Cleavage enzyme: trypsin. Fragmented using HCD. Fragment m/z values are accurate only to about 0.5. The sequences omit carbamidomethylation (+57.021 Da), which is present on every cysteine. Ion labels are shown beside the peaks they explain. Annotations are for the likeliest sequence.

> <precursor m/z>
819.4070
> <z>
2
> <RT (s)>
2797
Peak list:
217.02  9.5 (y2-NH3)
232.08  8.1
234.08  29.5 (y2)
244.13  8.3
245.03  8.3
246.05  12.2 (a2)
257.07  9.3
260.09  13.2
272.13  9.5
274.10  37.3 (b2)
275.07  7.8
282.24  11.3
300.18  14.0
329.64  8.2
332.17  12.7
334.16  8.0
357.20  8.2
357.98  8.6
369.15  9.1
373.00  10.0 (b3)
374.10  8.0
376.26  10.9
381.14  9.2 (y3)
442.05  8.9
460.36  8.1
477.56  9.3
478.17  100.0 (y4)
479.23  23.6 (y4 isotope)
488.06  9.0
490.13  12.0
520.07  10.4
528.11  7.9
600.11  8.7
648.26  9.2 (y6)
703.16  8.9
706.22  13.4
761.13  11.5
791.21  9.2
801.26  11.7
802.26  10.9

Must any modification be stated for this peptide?
No modification to report.

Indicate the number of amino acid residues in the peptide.
Length: 14 residues.

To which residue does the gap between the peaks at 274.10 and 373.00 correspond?
Between the peaks lies a gap of 98.90, matching valine (V), for which the residue mass is 99.07.

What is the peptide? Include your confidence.
ICVCSQELGIPFSK 99%

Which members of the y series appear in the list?
y2, y3, y4 and y6.